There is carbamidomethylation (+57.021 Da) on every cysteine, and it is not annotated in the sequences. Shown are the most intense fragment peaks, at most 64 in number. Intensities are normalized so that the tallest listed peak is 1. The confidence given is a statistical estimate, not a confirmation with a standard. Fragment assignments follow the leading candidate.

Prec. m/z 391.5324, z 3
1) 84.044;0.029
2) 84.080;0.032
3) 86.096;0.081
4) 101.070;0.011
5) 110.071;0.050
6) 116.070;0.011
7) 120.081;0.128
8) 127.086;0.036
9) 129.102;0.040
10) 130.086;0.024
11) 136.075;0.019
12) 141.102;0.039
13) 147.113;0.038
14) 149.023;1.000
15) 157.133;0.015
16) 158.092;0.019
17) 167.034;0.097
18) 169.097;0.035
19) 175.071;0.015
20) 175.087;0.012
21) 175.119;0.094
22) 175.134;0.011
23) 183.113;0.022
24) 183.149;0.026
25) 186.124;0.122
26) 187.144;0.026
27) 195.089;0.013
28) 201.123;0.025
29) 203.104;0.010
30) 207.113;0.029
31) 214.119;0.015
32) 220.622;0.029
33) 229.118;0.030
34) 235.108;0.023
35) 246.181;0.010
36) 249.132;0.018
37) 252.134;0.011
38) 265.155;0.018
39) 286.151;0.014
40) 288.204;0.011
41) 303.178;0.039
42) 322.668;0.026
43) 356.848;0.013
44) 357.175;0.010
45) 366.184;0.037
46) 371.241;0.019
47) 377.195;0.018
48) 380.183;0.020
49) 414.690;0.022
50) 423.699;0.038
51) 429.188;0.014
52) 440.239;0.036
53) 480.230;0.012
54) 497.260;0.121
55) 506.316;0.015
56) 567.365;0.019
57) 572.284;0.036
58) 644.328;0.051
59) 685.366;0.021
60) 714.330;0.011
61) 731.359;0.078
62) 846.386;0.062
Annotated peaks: immonium F (120.081), a2 (186.124), y4 (497.260), y1 (175.119), immonium L/I (86.096), y6 (731.359), y7 (846.386), y5 (644.328), immonium H (110.071), y2 (303.178), y7++ (423.699), y6++ (366.184), y3 (440.239), y3++ (220.622), immonium Q-NH3 (84.044), y5++ (322.668), y7-H2O++ (414.690), y1-NH3 (158.092), y4++ (249.132), b2 (214.119), internal SFGH (429.188), y2-NH3 (286.151), immonium Q (101.070), y6-NH3 (714.330), y6-H2O++ (357.175)
Shortlist:
1) NVLDSFGHQR (confidence 0.99)
Modified residues: none
Intensity explained: 38%
Cleavages seen: 8 of 9
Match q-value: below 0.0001
Source protein: RNA helicase (TGME49_210360, A0A125YWJ2)
Organism: Toxoplasma gondii
Order not fixed by the main ion series: N1-V2

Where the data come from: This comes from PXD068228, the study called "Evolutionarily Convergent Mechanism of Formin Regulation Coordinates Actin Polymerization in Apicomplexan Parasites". The sample was obtained from Toxoplasma gondii ME49. Bead-bound proteins boiled in reducing buffer, partly separated on 12% Bis-Tris gel, Coomassie-stained, excised, reduced, alkylated, trypsin-digested in gel; 2 h C18 nanoLC on Orbitrap Eclipse, data-dependent HCD MS2. Experimental condition: strain: ME49; extract: in-gel tryptic digest. The peptides come from proteins digested with trypsin. Instrument: Orbitrap Eclipse.